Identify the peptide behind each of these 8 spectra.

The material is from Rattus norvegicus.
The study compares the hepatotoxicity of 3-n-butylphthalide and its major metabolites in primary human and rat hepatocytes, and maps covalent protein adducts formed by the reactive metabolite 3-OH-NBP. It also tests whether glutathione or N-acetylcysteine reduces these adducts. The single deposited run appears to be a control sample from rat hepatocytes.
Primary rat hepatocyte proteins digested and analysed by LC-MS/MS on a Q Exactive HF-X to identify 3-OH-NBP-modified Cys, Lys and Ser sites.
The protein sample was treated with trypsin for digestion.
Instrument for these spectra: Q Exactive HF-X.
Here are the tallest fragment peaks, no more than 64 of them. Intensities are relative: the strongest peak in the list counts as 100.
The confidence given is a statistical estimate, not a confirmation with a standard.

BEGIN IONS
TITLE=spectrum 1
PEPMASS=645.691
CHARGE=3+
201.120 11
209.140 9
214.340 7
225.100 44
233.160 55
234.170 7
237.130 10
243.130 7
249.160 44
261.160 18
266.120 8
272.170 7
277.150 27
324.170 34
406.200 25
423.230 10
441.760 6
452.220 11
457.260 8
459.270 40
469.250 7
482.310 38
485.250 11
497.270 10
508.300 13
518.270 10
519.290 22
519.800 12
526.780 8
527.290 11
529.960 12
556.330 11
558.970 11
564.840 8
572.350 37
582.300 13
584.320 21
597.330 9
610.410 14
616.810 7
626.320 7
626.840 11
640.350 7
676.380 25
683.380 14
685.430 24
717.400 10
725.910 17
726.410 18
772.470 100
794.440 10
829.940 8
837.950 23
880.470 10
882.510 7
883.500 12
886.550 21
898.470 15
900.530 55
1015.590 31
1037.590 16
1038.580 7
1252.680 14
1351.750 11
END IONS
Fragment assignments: 459.270 is y4+ | 572.350 is y5+ +L | 685.430 is y6+ +L | 772.470 is y7+ +S | 900.530 is y8+ +Q | 1037.590 is y9+ +H | 519.290 is y9++ | 1252.680 is y11+ +SQ | 626.840 is y11++ | 1351.750 is y12+ +V | 676.380 is y12++ | 725.910 is y13++ +V | 794.440 is y14++ +H | 529.960 is y14+++ | 837.950 is y15++ +S | 558.970 is y15+++ | 261.160 is b2+ +FL | 485.250 is b4+ +SH | 243.130 is b4++ | 584.320 is b5+ +V | 683.380 is b6+ +V | 898.470 is b8+ +SQ | 518.270 is b9++ +H | 582.300 is b10++ +Q | 882.510 is y8-H2O+ | 883.500 is y8-NH3+ | 441.760 is y8-H2O++ | 717.400 is y13-NH3++ | 880.470 is b8-H2O+ | 616.810 is b11-H2O++ | 225.100 is int SH | 726.410 is y13++ 13C
Suggested sequence: FLSHVVSQHQSLLGNIR
Assignment confidence: near certain, 99%
Other candidates: nothing close
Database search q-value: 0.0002 | Measured neutral mass: 1934.051 Da

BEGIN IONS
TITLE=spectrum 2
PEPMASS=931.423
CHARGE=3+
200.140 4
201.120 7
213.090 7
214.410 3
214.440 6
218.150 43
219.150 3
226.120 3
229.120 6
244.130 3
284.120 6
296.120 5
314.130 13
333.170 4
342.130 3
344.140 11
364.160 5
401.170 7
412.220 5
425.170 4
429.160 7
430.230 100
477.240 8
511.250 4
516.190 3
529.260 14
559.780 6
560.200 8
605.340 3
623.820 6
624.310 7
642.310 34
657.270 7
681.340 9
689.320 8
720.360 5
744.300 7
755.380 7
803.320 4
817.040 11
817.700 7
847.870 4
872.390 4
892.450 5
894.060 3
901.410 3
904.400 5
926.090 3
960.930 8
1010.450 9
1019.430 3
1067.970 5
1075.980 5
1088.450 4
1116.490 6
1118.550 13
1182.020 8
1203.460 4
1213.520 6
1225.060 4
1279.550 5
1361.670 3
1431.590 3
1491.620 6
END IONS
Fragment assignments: 218.150 is y2+ +AK | 430.230 is y4+ +PD | 642.310 is y6+ +PD | 755.380 is y7+ +I | 892.450 is y8+ +H | 511.250 is y9++ +E | 1118.550 is y10+ +P | 559.780 is y10++ | 623.820 is y11++ +K | 1361.670 is y12+ +D | 681.340 is y12++ | 847.870 is y14++ +DW[+31.9898] | 960.930 is y16++ +PE | 1225.060 is y21++ | 817.040 is y21+++ | 229.120 is b2+ +ID | 344.140 is b3+ +D | 657.270 is b6+ +PTD | 744.300 is b7+ +S | 872.390 is b8+ +K | 1213.520 is b11+ +PED | 1431.590 is b12+ +W[+31.9898] | 1019.430 is b17++ | 1075.980 is b18++ +I | 1182.020 is b20++ +PD | 200.140 is y2-H2O+ | 412.220 is y4-H2O+ | 624.310 is y6-H2O+ | 1279.550 is b22-NH3++ | 201.120 is a2+ | 244.130 is int DK | 342.130 is int PED | 364.160 is int PEH | 429.160 is int DDPT | 529.260 is int PTDSK | 560.200 is int PEDW[+31.9898] | 689.320 is int PEHIPD | 803.320 is int PEDW[+31.9898]DK
Suggested sequence: IDDPTDSKPEDW[+31.9898]DKPEHIPDPDAK
Assignment confidence: very likely, 90%
Other candidates: nothing close
From protein: Calreticulin (Calr, P18418) | Measured neutral mass: 2791.247 Da

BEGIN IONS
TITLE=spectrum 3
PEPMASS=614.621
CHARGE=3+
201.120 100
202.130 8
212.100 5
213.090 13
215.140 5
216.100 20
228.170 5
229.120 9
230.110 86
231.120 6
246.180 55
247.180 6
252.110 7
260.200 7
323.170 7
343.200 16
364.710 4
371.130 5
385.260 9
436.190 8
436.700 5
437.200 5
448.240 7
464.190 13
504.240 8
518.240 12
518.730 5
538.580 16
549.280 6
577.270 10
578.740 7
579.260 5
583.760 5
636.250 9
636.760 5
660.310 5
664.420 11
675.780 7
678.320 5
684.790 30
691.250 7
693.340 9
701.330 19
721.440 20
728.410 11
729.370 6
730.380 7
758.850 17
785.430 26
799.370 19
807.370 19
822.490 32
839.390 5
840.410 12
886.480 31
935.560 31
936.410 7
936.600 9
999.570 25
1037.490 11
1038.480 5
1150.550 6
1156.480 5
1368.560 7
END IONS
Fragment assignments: 246.180 is y2+ +VK | 448.240 is y4+ +SD | 799.370 is y7+ +GYM | 936.410 is y8+ +H | 1037.490 is y9+ +T | 1150.550 is y10+ +L | 701.330 is y13++ +GGH | 758.850 is y14++ +D | 807.370 is y15++ +P | 538.580 is y15+++ | 229.120 is b2+ +DL | 228.170 is y2-H2O+ | 343.200 is y3-H2O+ | 201.120 is a2+ | 252.110 is int GGH | 464.190 is int PDGGH | 577.270 is int PDGGHL
Suggested sequence: DLPDGGHLTHGYMSDVK
Assignment confidence: near certain, 99%
Other candidates: nothing close
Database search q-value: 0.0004 | From protein: Serine hydroxymethyltransferase (Shmt2, A6HQW0) | Measured neutral mass: 1840.841 Da

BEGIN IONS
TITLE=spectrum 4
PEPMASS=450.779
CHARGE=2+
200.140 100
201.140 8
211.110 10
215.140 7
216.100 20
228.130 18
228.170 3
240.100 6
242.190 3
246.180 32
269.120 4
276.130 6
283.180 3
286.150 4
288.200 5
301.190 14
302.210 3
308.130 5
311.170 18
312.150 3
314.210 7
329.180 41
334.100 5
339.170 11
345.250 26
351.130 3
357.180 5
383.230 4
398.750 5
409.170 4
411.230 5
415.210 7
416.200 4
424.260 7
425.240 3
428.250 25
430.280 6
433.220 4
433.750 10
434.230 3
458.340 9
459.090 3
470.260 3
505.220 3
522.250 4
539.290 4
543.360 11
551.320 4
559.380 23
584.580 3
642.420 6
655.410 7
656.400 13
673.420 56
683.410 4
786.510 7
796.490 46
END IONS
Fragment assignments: 246.180 is y2+ +VK | 345.250 is y3+ +V | 458.340 is y4+ +L | 559.380 is y5+ +T | 673.420 is y6+ +N | 786.510 is y7+ +L | 228.130 is b2+ +NL | 228.170 is y2-H2O+ | 655.410 is y6-H2O+ | 656.400 is y6-NH3+ | 211.110 is b2-NH3+ | 539.290 is b5-NH3+ | 200.140 is a2+ | 215.140 is int TL | 311.170 is int LNT-H2O | 329.180 is int LNT | 428.250 is int NTLV
Suggested sequence: NLNTLVVK
Assignment confidence: near certain, 99%
Other candidates: nothing close
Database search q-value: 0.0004 | From protein: Heterogeneous nuclear ribonucleoprotein C (Hnrnpc, G3V9R8) | Measured neutral mass: 899.543 Da

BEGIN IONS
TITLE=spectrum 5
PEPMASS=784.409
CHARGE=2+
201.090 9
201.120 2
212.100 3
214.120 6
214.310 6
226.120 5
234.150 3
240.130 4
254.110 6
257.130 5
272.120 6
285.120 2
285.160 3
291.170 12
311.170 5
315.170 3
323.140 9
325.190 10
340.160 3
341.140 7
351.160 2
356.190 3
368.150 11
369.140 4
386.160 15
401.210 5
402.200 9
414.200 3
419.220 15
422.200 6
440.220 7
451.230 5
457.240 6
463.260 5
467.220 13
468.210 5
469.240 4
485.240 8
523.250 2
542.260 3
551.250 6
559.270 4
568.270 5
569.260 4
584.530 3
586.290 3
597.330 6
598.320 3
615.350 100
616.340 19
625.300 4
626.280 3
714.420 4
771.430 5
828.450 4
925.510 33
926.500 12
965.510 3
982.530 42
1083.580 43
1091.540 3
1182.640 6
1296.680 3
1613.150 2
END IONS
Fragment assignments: 291.170 is y3+ +GSK | 419.220 is y4+ +Q | 615.350 is y6+ +PV | 714.420 is y7+ +V | 771.430 is y8+ +G | 828.450 is y9+ +G | 925.510 is y10+ +P | 463.260 is y10++ | 982.530 is y11+ +G | 1083.580 is y12+ +T | 1182.640 is y13+ +V | 1296.680 is y14+ +N | 201.090 is b2+ +EA | 272.120 is b3+ +A | 386.160 is b4+ +N | 485.240 is b5+ +V | 586.290 is b6+ +T | 401.210 is y4-H2O+ | 402.200 is y4-NH3+ | 597.330 is y6-H2O+ | 598.320 is y6-NH3+ | 965.510 is y11-NH3+ | 254.110 is b3-H2O+ | 368.150 is b4-H2O+ | 369.140 is b4-NH3+ | 467.220 is b5-H2O+ | 468.210 is b5-NH3+ | 568.270 is b6-H2O+ | 569.260 is b6-NH3+ | 625.300 is b7-H2O+ | 626.280 is b7-NH3+ | 457.240 is a5+ | 214.120 is int NV | 311.170 is int PGGV | 356.190 is int AANV | 469.240 is int PVQGS
Suggested sequence: EAANVTGPGGVPVQGSK
Assignment confidence: near certain, 99%
Other candidates: nothing close
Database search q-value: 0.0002 | Measured neutral mass: 1566.803 Da

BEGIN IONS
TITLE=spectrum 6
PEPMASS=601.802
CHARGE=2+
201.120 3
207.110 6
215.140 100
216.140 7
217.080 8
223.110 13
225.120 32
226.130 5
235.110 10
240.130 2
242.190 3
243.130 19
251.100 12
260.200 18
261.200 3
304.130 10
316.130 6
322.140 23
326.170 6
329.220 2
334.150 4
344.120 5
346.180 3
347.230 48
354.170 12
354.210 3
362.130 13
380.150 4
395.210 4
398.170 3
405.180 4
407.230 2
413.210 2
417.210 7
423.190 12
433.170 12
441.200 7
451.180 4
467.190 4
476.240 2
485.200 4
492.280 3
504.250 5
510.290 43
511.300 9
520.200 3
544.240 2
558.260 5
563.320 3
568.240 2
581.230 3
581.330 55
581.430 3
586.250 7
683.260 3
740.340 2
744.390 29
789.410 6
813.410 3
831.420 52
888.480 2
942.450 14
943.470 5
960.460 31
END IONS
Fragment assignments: 260.200 is y2+ +LK | 347.230 is y3+ +S | 510.290 is y4+ +Y | 581.330 is y5+ +A | 744.390 is y6+ +Y | 831.420 is y7+ +S | 960.460 is y8+ +E | 243.130 is b2+ +EL | 329.220 is y3-H2O+ | 492.280 is y4-H2O+ | 563.320 is y5-H2O+ | 813.410 is y7-H2O+ | 942.450 is y8-H2O+ | 225.120 is b2-H2O+ | 354.170 is b3-H2O+ | 441.200 is b4-H2O+ | 215.140 is a2+ | 217.080 is int ES | 251.100 is int SY | 304.130 is int SYA-H2O | 322.140 is int SYA | 398.170 is int YAY | 451.180 is int ESYA | 485.200 is int SYAY
Suggested sequence: ELESYAYSLK
Assignment confidence: near certain, 99%
Other candidates: nothing close
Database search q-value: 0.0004 | From protein: Endoplasmic reticulum chaperone BiP (Hspa5, P06761) | Measured neutral mass: 1201.589 Da

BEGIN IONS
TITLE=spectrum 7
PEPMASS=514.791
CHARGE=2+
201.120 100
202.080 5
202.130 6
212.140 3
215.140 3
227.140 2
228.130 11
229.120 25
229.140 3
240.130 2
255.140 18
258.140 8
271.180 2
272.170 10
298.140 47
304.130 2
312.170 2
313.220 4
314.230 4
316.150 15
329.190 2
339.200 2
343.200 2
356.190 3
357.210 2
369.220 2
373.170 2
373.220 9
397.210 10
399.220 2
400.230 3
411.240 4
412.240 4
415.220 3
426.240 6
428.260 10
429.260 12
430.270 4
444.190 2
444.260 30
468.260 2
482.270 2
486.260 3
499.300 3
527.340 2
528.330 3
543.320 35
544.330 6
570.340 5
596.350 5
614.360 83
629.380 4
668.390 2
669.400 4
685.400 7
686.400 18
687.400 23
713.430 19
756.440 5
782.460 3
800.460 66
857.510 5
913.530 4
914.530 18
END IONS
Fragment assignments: 272.170 is y2+ +PR | 373.220 is y3+ +T | 444.260 is y4+ +A | 543.320 is y5+ +V | 614.360 is y6+ +A | 713.430 is y7+ +V | 800.460 is y8+ +S | 913.530 is y9+ +I | 229.120 is b2+ +DI | 316.150 is b3+ +S | 415.220 is b4+ +V | 486.260 is b5+ +A | 356.190 is y3-NH3+ | 426.240 is y4-H2O+ | 596.350 is y6-H2O+ | 782.460 is y8-H2O+ | 298.140 is b3-H2O+ | 397.210 is b4-H2O+ | 201.120 is a2+ | 343.200 is int AVAT | 357.210 is int SVAV
Suggested sequence: DISVAVATPR
Assignment confidence: near certain, 99%
Other candidates: nothing close
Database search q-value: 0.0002 | From protein: Dihydrolipoyllysine-residue succinyltransferase component of 2-oxoglutarate dehydrogenase complex, mitochondrial (Dlst, Q01205) | Measured neutral mass: 1027.567 Da

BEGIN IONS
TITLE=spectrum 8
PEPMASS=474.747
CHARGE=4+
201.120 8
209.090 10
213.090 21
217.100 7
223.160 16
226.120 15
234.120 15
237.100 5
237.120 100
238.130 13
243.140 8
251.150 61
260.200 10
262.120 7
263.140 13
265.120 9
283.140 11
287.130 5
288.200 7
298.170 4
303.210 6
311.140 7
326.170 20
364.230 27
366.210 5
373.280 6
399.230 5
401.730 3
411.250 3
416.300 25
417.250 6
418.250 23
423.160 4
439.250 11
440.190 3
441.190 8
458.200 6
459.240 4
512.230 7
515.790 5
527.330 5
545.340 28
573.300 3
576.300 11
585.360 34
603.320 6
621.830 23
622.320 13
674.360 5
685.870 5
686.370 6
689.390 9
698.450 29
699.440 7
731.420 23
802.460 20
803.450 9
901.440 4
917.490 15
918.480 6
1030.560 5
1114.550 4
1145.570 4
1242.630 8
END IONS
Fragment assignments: 303.210 is y2+ +RK | 416.300 is y3+ +L | 545.340 is y4+ +E | 731.420 is y5+ +W | 366.210 is y5++ | 802.460 is y6+ +A | 401.730 is y6++ | 917.490 is y7+ +D | 459.240 is y7++ | 1030.560 is y8+ +I | 515.790 is y8++ | 573.300 is y9++ +D | 1242.630 is y10+ +P | 621.830 is y10++ | 685.870 is y11++ +K | 265.120 is b2+ +TY | 527.330 is y4-H2O+ | 237.120 is a2+ | 326.170 is int PDI | 686.370 is y11++ 13C
Suggested sequence: TYFNKPDIDAWELRK
Assignment confidence: near certain, 99%
Other candidates: nothing close
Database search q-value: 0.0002 | From protein: Cytochrome c oxidase subunit 5A, mitochondrial (Cox5a, P11240) | Measured neutral mass: 1894.959 Da